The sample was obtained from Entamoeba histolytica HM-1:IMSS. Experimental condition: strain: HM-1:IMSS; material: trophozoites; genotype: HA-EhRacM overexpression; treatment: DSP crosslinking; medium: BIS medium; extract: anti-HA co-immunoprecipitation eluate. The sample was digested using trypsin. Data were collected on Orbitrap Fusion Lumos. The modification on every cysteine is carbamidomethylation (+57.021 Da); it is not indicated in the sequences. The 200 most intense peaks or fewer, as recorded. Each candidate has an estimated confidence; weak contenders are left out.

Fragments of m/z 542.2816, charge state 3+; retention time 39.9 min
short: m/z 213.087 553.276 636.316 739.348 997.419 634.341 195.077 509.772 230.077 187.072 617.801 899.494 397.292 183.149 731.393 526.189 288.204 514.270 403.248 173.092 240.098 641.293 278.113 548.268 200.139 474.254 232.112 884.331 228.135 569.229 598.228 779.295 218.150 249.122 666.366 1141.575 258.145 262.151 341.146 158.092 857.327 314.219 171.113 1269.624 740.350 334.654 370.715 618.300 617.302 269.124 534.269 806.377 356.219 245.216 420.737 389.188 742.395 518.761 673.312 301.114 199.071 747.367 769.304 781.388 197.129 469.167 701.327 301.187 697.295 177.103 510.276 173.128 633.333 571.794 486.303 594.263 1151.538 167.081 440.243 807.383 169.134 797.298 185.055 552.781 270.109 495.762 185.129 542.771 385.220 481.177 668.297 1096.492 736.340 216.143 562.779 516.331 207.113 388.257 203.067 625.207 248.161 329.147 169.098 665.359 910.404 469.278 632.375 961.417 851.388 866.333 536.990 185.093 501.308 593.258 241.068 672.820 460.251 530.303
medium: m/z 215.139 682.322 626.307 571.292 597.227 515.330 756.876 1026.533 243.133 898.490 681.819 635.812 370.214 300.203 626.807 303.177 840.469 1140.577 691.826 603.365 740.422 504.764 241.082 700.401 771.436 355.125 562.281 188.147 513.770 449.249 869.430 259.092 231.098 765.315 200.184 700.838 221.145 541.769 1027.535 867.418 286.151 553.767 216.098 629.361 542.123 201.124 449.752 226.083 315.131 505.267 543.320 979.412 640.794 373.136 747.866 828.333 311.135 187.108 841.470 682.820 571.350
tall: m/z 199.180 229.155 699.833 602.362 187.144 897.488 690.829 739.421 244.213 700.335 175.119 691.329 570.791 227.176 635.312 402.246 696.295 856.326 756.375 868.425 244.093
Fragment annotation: 175.12 is y1 | 303.18 is y2 | 402.25 is y3 | 515.33 is y4 | 602.36 is y5 | 739.42 is y6 | 370.21 is y6++ | 840.47 is y7 | 420.74 is y7++ | 897.49 is y8 | 449.25 is y8++ | 1026.53 is y9 | 513.77 is y9++ | 1140.58 is y10 | 570.79 is y10++ | 1269.62 is y11 | 635.31 is y11++ | 699.83 is y12++ | 756.38 is y13++ | 227.18 is b2 | 356.22 is b3 | 158.09 is y1-NH3 | 286.15 is y2-NH3 | 385.22 is y3-NH3 | 440.24 is y8-H2O++ | 504.76 is y9-H2O++ | 562.28 is y10-NH3++ | 626.31 is y11-H2O++ | 690.83 is y12-H2O++ | 747.37 is y13-H2O++ | 747.87 is y13-NH3++ | 199.18 is a2 | 173.13 is internal SI-CO | 187.07 is internal EG | 200.14 is internal VQ-CO | 201.12 is internal SI | 215.14 is internal LE-CO | 216.10 is internal EN-CO | 226.08 is internal EN-H2O | 228.14 is internal VQ | 231.10 is internal EE-CO | 241.08 is internal EE-H2O | 243.13 is internal LE | 244.09 is internal EN | 259.09 is internal EE | 301.11 is internal NEG | 355.13 is internal EEN-H2O | 373.14 is internal EEN | 200.18 is a2 iso1 | 216.14 is internal LE-CO iso1 | 370.72 is y6++ iso1 | 403.25 is y3 iso1 | 449.75 is y8++ iso1 | 505.27 is y9-H2O++ iso1 | 514.27 is y9++ iso1 | 516.33 is y4 iso1 | 562.78 is y10-NH3++ iso1 | 571.29 is y10++ iso1 | 571.79 is y10++ iso2 | 603.37 is y5 iso1 | 626.81 is y11-H2O++ iso1 | 635.81 is y11++ iso1 | 636.32 is y11++ iso2 | 691.33 is y12-H2O++ iso1 | 691.83 is y12-H2O++ iso2 | 700.34 is y12++ iso1 | 700.84 is y12++ iso2 | 740.42 is y6 iso1 | 756.88 is y13++ iso1 | 841.47 is y7 iso1 | 898.49 is y8 iso1 | 899.49 is y8 iso2 | 1027.54 is y9 iso1 | 1141.58 is y10 iso1
Plausible peptides:
1. LLEENEGTHSIVQR, 0.99
Modifications: none
Chemical formula: C68H113N21O25
Theoretical neutral mass: 1623.8216 Da
Error: +0.8 ppm
Share of listed intensity explained: 59%
Bonds covered: 13 of 13
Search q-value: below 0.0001
Source protein: Uncharacterized protein (EHI_013240, C4LX90)
Location: 837-850
Species: Entamoeba histolytica
Residues whose order the peaks leave open: none